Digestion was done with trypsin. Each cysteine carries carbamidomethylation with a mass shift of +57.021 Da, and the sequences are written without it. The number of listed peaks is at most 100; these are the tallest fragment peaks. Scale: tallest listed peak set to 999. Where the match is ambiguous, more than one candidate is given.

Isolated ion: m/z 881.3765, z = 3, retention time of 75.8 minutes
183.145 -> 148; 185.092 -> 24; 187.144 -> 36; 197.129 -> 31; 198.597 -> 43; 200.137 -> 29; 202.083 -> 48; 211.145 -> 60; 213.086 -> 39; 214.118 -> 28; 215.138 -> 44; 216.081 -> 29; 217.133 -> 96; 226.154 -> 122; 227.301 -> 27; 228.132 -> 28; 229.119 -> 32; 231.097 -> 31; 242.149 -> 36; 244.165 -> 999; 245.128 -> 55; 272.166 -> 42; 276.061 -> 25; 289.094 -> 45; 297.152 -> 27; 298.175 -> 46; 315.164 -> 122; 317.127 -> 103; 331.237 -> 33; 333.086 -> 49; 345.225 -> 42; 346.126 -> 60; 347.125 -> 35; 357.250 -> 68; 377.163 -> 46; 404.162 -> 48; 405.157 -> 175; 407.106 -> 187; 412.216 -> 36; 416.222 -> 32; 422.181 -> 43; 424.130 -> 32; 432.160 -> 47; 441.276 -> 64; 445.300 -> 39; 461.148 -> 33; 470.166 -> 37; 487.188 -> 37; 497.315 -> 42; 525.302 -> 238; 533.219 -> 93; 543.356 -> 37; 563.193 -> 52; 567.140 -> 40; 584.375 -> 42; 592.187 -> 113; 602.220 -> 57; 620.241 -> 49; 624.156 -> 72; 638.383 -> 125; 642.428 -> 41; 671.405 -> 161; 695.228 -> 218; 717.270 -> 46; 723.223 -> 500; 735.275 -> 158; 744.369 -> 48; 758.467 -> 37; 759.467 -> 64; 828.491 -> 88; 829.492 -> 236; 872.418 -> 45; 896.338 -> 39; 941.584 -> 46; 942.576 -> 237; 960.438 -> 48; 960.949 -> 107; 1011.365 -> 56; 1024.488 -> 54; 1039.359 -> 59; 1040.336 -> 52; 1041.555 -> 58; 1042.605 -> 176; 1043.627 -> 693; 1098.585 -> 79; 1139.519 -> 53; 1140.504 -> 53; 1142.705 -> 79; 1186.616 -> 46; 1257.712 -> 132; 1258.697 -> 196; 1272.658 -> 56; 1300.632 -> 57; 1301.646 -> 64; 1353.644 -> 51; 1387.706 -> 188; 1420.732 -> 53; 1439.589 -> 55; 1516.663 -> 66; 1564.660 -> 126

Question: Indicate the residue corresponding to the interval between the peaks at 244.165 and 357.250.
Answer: Observed 113.085, residue mass 113.084, matched to leucine or isoleucine (L/I).

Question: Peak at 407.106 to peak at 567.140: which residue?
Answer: Observed difference: 160.034. Matching residue: cysteine (C) with carbamidomethylation. Residue mass: 160.031.

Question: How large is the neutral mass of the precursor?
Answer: (m/z − 1.00728) × 3 = 2641.108 Da.

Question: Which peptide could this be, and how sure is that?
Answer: CMDCGVPFCQSDSGCPISNIIPK
How sure: firm, 99%
Competing matches: -

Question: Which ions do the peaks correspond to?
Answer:
* 244.17 = y2
* 723.22 = b6
* 525.30 = int. PISNI
* 695.23 = a6
* 1387.71 = y13
* 407.11 = b3
* 405.16 = int. PFC
* 671.41 = y6
* 735.28 = int. PFCQSD
* 638.38 = int. PISNII
* 315.16 = int. ISN
* 226.15 = y2-18
* 317.13 = int. CGV
* 533.22 = int. PFCQ
* 1098.59 = y10
* 624.16 = b5
* 357.25 = y3
* 441.28 = y8(2+)
* 1301.65 = y12 M+1
* 1300.63 = y12
* 333.09 = int. DCG
* 960.44 = y17(2+)
* 298.18 = int. PIS
* 584.38 = y5
* 567.14 = b4
* 412.22 = int. PISN
* 297.15 = int. ISN-18
Probably mixed in: SGETEDVTIADVVVGIR (2+, m/z 880.46): y3 345.23, y5 543.36, y6 642.43, y8 828.49